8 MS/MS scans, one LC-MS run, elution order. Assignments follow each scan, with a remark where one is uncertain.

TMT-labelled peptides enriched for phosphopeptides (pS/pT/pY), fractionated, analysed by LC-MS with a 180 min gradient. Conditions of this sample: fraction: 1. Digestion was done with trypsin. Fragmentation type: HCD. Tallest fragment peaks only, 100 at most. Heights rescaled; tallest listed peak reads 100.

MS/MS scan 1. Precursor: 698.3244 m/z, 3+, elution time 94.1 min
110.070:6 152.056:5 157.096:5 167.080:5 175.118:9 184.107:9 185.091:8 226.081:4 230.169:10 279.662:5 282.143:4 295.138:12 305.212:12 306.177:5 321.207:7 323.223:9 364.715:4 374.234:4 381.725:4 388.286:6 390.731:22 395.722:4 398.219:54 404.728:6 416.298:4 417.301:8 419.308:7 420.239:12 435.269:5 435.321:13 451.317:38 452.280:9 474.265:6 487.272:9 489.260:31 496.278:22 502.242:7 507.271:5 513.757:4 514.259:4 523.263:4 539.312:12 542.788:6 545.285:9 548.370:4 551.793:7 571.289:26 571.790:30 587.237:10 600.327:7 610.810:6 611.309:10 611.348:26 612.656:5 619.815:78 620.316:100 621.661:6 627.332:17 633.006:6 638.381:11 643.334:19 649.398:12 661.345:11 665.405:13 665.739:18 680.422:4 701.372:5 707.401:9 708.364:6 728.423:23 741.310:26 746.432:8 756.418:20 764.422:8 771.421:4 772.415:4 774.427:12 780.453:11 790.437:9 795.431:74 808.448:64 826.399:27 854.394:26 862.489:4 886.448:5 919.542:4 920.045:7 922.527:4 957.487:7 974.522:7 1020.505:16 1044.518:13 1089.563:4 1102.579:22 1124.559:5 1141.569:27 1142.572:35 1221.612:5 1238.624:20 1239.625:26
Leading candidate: (tmtpro)-FSVS(ph)TPS(ph)QPSC(cam)K(tmtpro)
Certainty: 0.50
Also possible: (tmtpro)-FSVST(ph)PS(ph)QPSC(cam)K(tmtpro) (0.50)
The peaks do not settle the modification site.
Precursor neutral mass: 2091.951 Da
Peak assignments (best match): 305.212 is whole tag, 306.177 is y2^2, 398.219 is y4^2, 451.317 is y1, 452.280 is b1, 539.312 is b2, 545.285 is y7-98^2, 611.348 is y2, 638.381 is b3, 707.401 is b4-98, 795.431 is y4, 808.448 is b5-98, 1089.563 is y7-98

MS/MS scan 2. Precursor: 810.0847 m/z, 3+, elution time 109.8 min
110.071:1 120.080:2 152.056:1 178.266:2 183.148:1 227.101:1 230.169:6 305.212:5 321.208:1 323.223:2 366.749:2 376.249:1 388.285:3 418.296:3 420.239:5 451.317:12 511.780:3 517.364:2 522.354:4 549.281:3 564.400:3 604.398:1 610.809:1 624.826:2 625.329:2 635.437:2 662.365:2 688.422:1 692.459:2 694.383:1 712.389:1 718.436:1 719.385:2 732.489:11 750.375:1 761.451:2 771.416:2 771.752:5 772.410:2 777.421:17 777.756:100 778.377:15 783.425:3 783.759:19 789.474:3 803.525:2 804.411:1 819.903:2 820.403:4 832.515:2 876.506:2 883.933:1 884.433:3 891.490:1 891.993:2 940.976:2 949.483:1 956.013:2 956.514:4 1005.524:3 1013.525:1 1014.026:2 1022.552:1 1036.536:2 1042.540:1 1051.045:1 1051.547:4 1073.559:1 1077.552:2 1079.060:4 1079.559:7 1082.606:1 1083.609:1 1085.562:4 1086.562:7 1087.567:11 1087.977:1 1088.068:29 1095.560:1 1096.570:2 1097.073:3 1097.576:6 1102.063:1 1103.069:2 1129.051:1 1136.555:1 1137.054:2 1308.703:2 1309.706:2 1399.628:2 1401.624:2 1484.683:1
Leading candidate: (tmtpro)-DELGFRPEYSAS(ph)QLK(tmtpro)
Certainty: 0.80
Also possible: (tmtpro)-DELGFRPEYS(ph)ASQLK(tmtpro) (0.20)
The peaks do not settle the modification site.
Precursor neutral mass: 2427.232 Da
Peak assignments (best match): 120.080 is Imm-F, 305.212 is whole tag, 420.239 is b1, 451.317 is y1, 511.780 is b6^2, 549.281 is b2, 564.400 is y2, 624.826 is b8^2, 625.329 is b8^2 iso1, 662.365 is b3, 692.459 is y3, 719.385 is b4, 777.421 is precursor-98^3, 804.411 is precursor-17^3, 819.903 is b12-98^2, 820.403 is b12-98^2 iso1, 832.515 is y5-98, 883.933 is y12^2, 891.490 is y13-98^2, 891.993 is y13-98^2 iso1, 956.013 is y14-98^2, 1005.524 is b6-17, 1022.552 is b6, 1082.606 is y7-98, 1083.609 is y7-98 iso1, 1308.703 is y9-98, 1309.706 is y9-98 iso1

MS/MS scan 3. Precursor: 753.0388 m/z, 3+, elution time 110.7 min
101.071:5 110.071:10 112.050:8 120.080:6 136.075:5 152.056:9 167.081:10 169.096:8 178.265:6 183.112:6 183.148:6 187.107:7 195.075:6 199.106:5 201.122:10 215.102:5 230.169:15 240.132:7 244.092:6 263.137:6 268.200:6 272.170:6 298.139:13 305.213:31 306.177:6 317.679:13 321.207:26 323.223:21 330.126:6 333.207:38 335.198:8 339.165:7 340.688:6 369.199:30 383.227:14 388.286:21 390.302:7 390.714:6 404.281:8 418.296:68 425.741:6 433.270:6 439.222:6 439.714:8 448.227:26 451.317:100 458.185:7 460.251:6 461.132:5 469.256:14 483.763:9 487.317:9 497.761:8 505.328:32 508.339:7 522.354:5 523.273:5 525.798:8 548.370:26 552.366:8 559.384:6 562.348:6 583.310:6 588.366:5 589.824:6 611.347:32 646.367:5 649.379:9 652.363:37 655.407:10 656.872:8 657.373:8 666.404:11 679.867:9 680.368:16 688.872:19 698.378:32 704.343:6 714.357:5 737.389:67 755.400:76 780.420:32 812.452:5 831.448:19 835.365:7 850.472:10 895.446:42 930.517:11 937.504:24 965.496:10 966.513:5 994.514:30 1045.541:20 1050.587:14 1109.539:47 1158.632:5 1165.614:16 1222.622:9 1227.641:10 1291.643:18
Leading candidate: (tmtpro)-ISM(ox)QDVDLSLGS(ph)C(cam)K(tmtpro)
Certainty: 0.85
Also possible: (tmtpro)-ISM(ox)QDVDLS(ph)LGSC(cam)K(tmtpro) (0.10)
The peaks do not settle the modification site.
Molecular formula: C79[13C]14H160N19[15N]4O34PS2
Intensity explained: 56%
Precursor neutral mass: 2256.095 Da
Peak assignments (best match): 101.071 is Imm-Q, 183.112 is int LS-18, 187.107 is int DV-28, 201.122 is int LS, 215.102 is int DV, 244.092 is int QD, 305.213 is whole tag, 306.177 is y2^2, 330.126 is int DVD, 340.688 is y3-98^2, 369.199 is y4-98^2, 390.302 is a1, 418.296 is b1, 425.741 is y5-98^2, 451.317 is y1, 458.185 is int QDVD, 469.256 is y6-98^2, 487.317 is b2-18, 505.328 is b2, 525.798 is y7-98^2, 583.310 is y8-98^2, 588.366 is b3-64, 611.347 is y2, 652.363 is b3, 680.368 is y3-98, 737.389 is y4-98, 780.420 is b4, 831.448 is b5-64, 835.365 is y4, 850.472 is y5-98, 895.446 is b5, 930.517 is b6-64, 937.504 is y6-98, 966.513 is a6, 994.514 is b6, 1045.541 is b7-64, 1050.587 is y7-98, 1109.539 is b7, 1158.632 is b8-64, 1165.614 is y8-98, 1222.622 is b8, 1291.643 is b9-18

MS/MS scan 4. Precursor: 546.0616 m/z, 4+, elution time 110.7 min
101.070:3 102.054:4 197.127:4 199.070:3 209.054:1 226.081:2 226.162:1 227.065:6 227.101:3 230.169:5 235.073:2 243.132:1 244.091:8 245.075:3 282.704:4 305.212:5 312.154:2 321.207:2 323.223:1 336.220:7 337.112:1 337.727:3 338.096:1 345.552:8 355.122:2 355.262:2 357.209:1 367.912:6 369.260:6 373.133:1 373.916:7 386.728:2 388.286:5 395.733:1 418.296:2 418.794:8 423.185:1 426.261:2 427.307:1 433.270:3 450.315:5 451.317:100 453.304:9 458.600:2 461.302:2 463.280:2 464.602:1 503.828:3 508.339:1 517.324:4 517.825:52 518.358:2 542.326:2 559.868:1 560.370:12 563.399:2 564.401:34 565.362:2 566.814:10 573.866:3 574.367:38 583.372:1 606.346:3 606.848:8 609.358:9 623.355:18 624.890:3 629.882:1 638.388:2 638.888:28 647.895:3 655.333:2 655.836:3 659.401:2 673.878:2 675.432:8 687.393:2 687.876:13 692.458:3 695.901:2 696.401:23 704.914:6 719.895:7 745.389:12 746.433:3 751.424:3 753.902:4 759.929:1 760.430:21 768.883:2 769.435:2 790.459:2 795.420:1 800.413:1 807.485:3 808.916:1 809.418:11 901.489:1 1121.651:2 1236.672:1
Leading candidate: (tmtpro)-K(tmtpro)VS(ph)EIEDQLK(tmtpro)
Certainty: 0.99
Molecular formula: C75[13C]21H165N16[15N]6O31P
Intensity explained: 69%
Precursor neutral mass: 2180.217 Da
Peak assignments: 101.070 is Imm-Q, 102.054 is Imm-E, 226.162 is y1^2, 227.065 is int ED-18, 243.132 is int EI, 244.091 is int DQ, 245.075 is int ED, 282.704 is y2^2, 305.212 is whole tag, 355.122 is int EDQ-18, 369.260 is b1^2, 373.133 is int EDQ, 395.733 is y4-17^2, 418.794 is b2^2, 451.317 is y1, 453.304 is b3-98^2, 517.825 is b4-98^2, 564.401 is y2, 566.814 is b4^2, 574.367 is b5-98^2, 623.355 is b5^2, 638.888 is b6-98^2, 673.878 is y9-98^2, 675.432 is y3-17, 687.876 is b6^2, 692.458 is y3, 696.401 is b7-98^2, 745.389 is b7^2, 760.430 is b8-98^2, 790.459 is y4-17, 800.413 is b8-18^2, 807.485 is y4, 809.418 is b8^2

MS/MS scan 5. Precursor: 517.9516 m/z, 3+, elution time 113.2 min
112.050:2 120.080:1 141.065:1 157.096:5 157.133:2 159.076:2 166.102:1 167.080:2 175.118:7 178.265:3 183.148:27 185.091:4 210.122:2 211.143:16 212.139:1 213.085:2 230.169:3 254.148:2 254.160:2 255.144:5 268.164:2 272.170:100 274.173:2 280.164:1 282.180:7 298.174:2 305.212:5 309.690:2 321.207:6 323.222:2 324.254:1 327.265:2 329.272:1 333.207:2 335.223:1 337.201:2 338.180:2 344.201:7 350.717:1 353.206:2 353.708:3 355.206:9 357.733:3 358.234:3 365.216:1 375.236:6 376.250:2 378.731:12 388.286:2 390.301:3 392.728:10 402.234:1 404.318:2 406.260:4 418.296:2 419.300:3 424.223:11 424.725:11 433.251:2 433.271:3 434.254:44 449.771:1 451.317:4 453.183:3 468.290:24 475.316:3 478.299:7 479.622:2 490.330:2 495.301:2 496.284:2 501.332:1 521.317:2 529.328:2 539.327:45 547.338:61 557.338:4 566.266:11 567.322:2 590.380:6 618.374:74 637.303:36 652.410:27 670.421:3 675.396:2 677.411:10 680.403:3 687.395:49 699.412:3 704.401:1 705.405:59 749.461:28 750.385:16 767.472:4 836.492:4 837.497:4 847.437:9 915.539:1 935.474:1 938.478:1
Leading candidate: (tmtpro)-ELASPLALT(ph)PR
Certainty: 0.99
Molecular formula: C60[13C]7H116N15[15N]2O22P
Intensity explained: 83%
Precursor neutral mass: 1550.833 Da
Peak assignments: 141.065 is int AS-18, 157.096 is int SP-28, 159.076 is int AS, 167.080 is int SP-18, 175.118 is y1, 183.148 is int PL-28, 185.091 is int SP, 211.143 is int PL, 254.160 is y2-18, 255.144 is y2-17, 272.170 is y2, 280.164 is int SPL-18, 282.180 is int PLA, 298.174 is int SPL, 305.212 is whole tag, 355.206 is y3-98, 375.236 is y7-98^2, 406.260 is a1, 424.223 is y7^2, 424.725 is y7^2 iso1, 434.254 is b1, 453.183 is y3, 468.290 is y4-98, 529.328 is b2-18, 539.327 is y5-98, 547.338 is b2, 566.266 is y4, 590.380 is a3, 618.374 is b3, 637.303 is y5, 652.410 is y6-98, 677.411 is a4, 687.395 is b4-18, 705.405 is b4, 749.461 is y7-98, 750.385 is y6, 836.492 is y8-98, 837.497 is y8-98 iso1, 847.437 is y7, 915.539 is b6

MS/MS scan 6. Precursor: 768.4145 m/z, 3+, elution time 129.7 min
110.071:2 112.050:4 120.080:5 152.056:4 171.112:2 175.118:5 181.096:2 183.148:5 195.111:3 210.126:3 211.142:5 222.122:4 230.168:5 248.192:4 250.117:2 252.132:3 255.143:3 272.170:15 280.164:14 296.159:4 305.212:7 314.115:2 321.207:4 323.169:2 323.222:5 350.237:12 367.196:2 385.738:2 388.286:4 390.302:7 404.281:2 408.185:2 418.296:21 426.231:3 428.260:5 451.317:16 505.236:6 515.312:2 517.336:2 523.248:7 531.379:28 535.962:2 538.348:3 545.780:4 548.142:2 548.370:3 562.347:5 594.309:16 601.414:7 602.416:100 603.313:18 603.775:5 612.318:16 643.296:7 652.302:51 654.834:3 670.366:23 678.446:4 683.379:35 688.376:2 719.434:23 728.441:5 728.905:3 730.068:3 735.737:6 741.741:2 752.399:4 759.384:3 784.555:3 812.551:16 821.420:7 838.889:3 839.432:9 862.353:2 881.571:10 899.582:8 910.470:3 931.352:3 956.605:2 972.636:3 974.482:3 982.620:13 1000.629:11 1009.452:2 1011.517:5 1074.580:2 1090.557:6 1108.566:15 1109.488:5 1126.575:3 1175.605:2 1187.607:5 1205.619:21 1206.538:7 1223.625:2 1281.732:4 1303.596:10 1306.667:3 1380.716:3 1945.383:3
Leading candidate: (tmtpro)-LLAPLSTPPTASS(ph)PSAGVPR
Certainty: 0.90
Also possible: (tmtpro)-LLAPLSTPPTAS(ph)SPSAGVPR (0.10)
The peaks do not settle the modification site.
Molecular formula: C93[13C]7H169N24[15N]2O33P
Intensity explained: 60%
Precursor neutral mass: 2302.222 Da
Peak assignments (best match): 175.118 is y1, 183.148 is int PL-28, 195.111 is int PP, 211.142 is int PL, 255.143 is y2-17, 272.170 is y2, 296.159 is int TPP, 305.212 is whole tag, 367.196 is int PPTA, 390.302 is a1, 418.296 is b1, 428.260 is y4, 531.379 is b2, 602.416 is b3, 603.313 is y13-98^2, 603.775 is y12^2, 643.296 is y13-18^2, 652.302 is y13^2, 683.379 is y7, 752.399 is y8-98, 784.555 is a5, 812.551 is b5, 839.432 is y9-98, 881.571 is b6-18, 899.582 is b6, 910.470 is y10-98, 972.636 is a7, 982.620 is b7-18, 1000.629 is b7, 1011.517 is y11-98, 1108.566 is y12-98, 1109.488 is y11, 1205.619 is y13-98, 1206.538 is y12, 1303.596 is y13, 1306.667 is y14-98

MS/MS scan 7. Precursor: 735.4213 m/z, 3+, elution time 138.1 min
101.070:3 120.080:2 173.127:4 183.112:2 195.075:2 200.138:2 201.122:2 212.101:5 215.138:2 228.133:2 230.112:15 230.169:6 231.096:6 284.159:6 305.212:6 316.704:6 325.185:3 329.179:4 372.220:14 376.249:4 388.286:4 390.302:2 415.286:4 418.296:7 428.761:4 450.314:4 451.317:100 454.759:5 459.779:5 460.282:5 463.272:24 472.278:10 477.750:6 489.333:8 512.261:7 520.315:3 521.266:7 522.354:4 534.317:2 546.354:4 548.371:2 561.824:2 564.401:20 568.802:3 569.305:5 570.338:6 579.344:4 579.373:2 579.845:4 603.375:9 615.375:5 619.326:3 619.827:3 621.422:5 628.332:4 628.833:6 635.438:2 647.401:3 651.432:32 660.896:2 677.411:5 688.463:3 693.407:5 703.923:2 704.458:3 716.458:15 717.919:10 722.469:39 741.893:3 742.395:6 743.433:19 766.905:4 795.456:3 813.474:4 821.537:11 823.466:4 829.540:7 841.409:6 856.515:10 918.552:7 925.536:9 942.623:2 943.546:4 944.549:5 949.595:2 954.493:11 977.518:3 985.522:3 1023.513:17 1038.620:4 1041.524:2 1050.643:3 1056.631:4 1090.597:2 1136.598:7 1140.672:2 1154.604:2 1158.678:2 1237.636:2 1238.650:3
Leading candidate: (tmtpro)-LAGS(ph)QLSITQVASIK(tmtpro)
Certainty: 0.99
Molecular formula: C82[13C]14H169N20[15N]4O31P
Intensity explained: 55%
Precursor neutral mass: 2203.242 Da
Peak assignments: 101.070 is Imm-Q, 173.127 is int LS-28, 183.112 is int LS-18, 200.138 is int QV-28, 201.122 is int LS, 212.101 is int TQ-18, 215.138 is int IT, 228.133 is int QV, 230.112 is int TQ, 305.212 is whole tag, 329.179 is int QLS, 390.302 is a1, 418.296 is b1, 451.317 is y1, 489.333 is b2, 546.354 is b3, 564.401 is y2, 615.375 is b4-98, 651.432 is y3, 704.458 is y4-18, 722.469 is y4, 743.433 is b5-98, 821.537 is y5, 841.409 is b5, 856.515 is b6-98, 943.546 is b7-98, 944.549 is b7-98 iso1, 949.595 is y6, 954.493 is b6, 1023.513 is b7-18, 1041.524 is b7, 1050.643 is y7, 1056.631 is b8-98, 1136.598 is b8-18, 1154.604 is b8, 1237.636 is b9-18, 1238.650 is b9-18 iso1

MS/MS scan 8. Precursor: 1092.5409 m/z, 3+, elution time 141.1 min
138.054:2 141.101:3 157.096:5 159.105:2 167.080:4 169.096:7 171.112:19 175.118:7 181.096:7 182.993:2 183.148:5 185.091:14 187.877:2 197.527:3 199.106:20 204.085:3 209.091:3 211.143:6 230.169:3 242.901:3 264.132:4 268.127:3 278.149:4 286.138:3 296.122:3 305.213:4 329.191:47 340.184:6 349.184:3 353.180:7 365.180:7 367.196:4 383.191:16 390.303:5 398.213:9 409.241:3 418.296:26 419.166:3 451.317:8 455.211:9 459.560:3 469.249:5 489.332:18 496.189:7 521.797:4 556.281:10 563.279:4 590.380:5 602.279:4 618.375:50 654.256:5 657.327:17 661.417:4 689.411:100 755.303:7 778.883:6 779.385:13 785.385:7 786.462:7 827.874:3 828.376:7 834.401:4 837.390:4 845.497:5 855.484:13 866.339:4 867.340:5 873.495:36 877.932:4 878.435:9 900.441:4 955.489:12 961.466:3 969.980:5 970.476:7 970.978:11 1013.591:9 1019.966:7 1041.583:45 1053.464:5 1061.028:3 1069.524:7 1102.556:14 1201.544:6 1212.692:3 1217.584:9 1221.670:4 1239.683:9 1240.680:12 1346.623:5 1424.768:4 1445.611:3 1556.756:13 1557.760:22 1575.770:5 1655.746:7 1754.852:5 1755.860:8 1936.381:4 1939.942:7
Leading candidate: (tmtpro)-LAEAPSPAPTPSPTPLEDFGLQTSAS(ph)PGR
Certainty: 0.99
Molecular formula: C135[13C]7H225N34[15N]2O50P
Intensity explained: 81%
Precursor neutral mass: 3274.601 Da
Peak assignments: 141.101 is int AP-28, 157.096 is int PS-28, 167.080 is int PS-18, 169.096 is int AP, 171.112 is int GL, 175.118 is y1, 181.096 is int PT-18, 183.148 is int PL-28, 185.091 is int PS, 199.106 is int PT, 211.143 is int PL, 268.127 is int TPS-18, 286.138 is int TPS, 305.213 is whole tag, 329.191 is y3, 340.184 is int PLE, 353.180 is int APSP, 367.196 is int PAPT, 383.191 is int PTPS, 390.303 is a1, 398.213 is y4-98, 409.241 is int PTPL, 418.296 is b1, 455.211 is int PLED, 469.249 is y5-98, 489.332 is b2, 496.189 is y4, 556.281 is y6-98, 590.380 is a3, 602.279 is int PLEDF, 618.375 is b3, 654.256 is y6, 657.327 is y7-98, 661.417 is a4, 689.411 is b4, 755.303 is y7, 778.883 is y15-98^2, 785.385 is y8-98, 786.462 is b5, 827.874 is y15^2, 845.497 is a6, 855.484 is b6-18, 866.339 is y8-17, 873.495 is b6, 877.932 is y17-98^2, 955.489 is y10-98, 969.980 is y19-98^2, 970.476 is y19-98^2 iso1, 970.978 is y19-98^2 iso2, 1013.591 is a8, 1041.583 is b8, 1053.464 is y10, 1102.556 is y11-98, 1217.584 is y12-98, 1221.670 is b10-18, 1239.683 is b10, 1240.680 is b10 iso1, 1346.623 is y13-98, 1556.756 is y15-98, 1557.760 is y15-98 iso1, 1754.852 is y17-98, 1755.860 is y17-98 iso1